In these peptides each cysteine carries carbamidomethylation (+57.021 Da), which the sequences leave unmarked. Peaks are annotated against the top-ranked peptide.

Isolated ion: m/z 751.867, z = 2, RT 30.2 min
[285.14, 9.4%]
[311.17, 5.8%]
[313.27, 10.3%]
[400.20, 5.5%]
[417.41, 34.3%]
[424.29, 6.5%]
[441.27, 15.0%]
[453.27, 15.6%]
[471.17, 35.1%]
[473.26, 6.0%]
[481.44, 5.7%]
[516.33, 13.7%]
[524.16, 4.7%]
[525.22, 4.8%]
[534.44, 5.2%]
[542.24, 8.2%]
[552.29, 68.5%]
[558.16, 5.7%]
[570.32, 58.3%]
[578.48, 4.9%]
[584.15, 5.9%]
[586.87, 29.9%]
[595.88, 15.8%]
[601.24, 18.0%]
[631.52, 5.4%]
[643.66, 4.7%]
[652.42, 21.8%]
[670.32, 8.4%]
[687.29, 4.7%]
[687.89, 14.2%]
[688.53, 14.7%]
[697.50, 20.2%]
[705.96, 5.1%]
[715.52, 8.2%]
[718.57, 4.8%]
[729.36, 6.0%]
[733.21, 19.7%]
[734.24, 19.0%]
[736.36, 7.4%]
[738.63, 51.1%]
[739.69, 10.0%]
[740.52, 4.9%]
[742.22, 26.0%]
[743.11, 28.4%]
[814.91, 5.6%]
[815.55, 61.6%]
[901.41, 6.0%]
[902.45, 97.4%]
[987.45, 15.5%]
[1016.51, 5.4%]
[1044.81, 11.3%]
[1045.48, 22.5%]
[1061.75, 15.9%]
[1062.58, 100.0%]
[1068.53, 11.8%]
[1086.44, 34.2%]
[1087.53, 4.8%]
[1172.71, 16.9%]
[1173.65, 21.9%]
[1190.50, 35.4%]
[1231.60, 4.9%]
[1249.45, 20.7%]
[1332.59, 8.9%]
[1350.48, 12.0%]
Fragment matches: 417.41: y3+ +YTK(+6.02); 516.33: y4+ +V; 631.52: y5+ +D; 718.57: y6+ +S; 815.55: y7+ +P; 902.45: y8+ +S; 1062.58: y9+ +C; 1190.50: y10+ +Q; 595.88: y10++; 652.42: y11++ +L; 687.89: y12++ +A; 313.27: b4+; 441.27: b5+ +Q; 601.24: b6+ +C; 987.45: b10+; 1086.44: b11+ +V; 1249.45: b12+ +Y; 1350.48: b13+ +T; 400.20: y3-NH3+; 1045.48: y9-NH3+; 586.87: y10-H2O++; 424.29: b5-NH3+; 584.15: b6-NH3+; 670.32: b7-H2O+; 1068.53: b11-H2O+; 1231.60: b12-H2O+; 1332.59: b13-H2O+; 285.14: a4+; 743.11: precursor-H2O++; 1087.53: b11+ iso1
Assignment: AGALQCSPSDVYTK(+6.02)
Probability: 0.99
Formula: C57[13C]6H101N17O23S | Intensity explained: 57% | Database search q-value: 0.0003 | From protein: Talin-1 (Tln1, P26039) | Neutral mass: 1501.719 Da | Order not fixed by the main ion series: A1-G2

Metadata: Material from Mus musculus was analysed. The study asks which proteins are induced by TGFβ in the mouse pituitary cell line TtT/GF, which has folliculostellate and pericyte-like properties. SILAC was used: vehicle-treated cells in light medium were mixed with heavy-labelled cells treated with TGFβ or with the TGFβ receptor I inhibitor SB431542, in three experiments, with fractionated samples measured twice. Recorded for this sample: strain: TtT/GF; material: cultured cells; silac mix: vehicle (light) and TGFβ (heavy); fraction: fraction 10. The protein sample was treated with trypsin for digestion. Instrument used: LTQ Orbitrap. Low-resolution MS/MS; allow 0.5 m/z on fragment masses.